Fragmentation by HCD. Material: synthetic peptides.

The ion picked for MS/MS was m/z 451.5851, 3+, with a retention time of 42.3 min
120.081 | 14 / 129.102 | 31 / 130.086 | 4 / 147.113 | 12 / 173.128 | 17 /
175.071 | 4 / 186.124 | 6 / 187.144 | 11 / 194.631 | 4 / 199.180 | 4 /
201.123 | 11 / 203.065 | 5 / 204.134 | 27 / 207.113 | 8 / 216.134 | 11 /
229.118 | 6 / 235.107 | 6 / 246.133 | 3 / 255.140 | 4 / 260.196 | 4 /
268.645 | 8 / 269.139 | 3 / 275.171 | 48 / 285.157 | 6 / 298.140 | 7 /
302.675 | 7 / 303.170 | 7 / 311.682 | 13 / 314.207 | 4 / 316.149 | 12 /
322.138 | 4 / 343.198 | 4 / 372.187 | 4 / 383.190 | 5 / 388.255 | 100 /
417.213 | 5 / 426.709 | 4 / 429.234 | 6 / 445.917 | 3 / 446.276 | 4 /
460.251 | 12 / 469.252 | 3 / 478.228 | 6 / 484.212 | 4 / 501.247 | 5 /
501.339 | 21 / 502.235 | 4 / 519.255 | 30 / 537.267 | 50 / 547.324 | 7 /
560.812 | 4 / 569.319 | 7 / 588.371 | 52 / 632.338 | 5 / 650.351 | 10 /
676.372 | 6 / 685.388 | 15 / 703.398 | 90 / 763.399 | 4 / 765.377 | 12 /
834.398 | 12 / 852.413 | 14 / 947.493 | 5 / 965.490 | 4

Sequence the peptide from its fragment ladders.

Taking the precursor at m/z 451.5851 with its charge of 3+, we get a neutral mass of 1351.733 Da.

Here is the y series, read from the C-terminus and starting from water plus a proton (19.018):
y1 147.113: +128.095 = K
y2 204.134: +57.021 = G
y3 275.171: +71.037 = A
y4 388.255: +113.084 = L/I
y5 501.339: +113.084 = L/I
y6 588.371: +87.032 = S
y7 703.398: +115.027 = D
Spacing between the final y ion and MH+: 649.34 = a gap of unknown composition

b fragments, read from the N-terminus, starting with one proton (1.007):
b2 216.134: +215.127 = a gap that may be K + S (this step gives no order)
b3 303.170: +87.036 = S
b5 537.267: +234.097 = a gap that may be A + Y, or F + S, or H + P (this step gives no order)
b6 650.351: +113.084 = L/I
b7 765.377: +115.026 = D
b8 852.413: +87.036 = S
b9 965.490: +113.077 = L/I

Reading, N- to C-terminus: {215.127}S{234.097}LDSLLAGK (unresolved stretches are given as masses). L is written for L/I.

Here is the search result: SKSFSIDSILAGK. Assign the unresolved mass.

- SK: calculated 215.127, observed 215.127
- FS: calculated 234.100, observed 234.097
Its calculated mass is 1351.735 Da, and the precursor gives 1351.733.

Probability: 99%
Fragment matches:
mz,ion
147.113,y1+
204.134,y2+
275.171,y3+
388.255,y4+
194.631,y4++
501.339,y5+
588.371,y6+
703.398,y7+
216.134,b2+
303.170,b3+
537.267,b5+
269.139,b5++
650.351,b6+
765.377,b7+
383.190,b7++
852.413,b8+
426.709,b8++
965.490,b9+
129.102,y1-H2O+
130.086,y1-NH3+
186.124,y2-H2O+
685.388,y7-H2O+
343.198,y7-H2O++
285.157,b3-H2O+
519.255,b5-H2O+
632.338,b6-H2O+
834.398,b8-H2O+
173.128,internal-SI-CO
175.071,internal-DS-CO
201.123,internal-SI
203.065,internal-DS
207.113,internal-SF-CO
229.118,internal-ID
235.107,internal-SF
298.140,internal-SID-H2O
314.207,internal-SIL
316.149,internal-SID
322.138,internal-SFS
429.234,internal-IDSI
120.081,imm F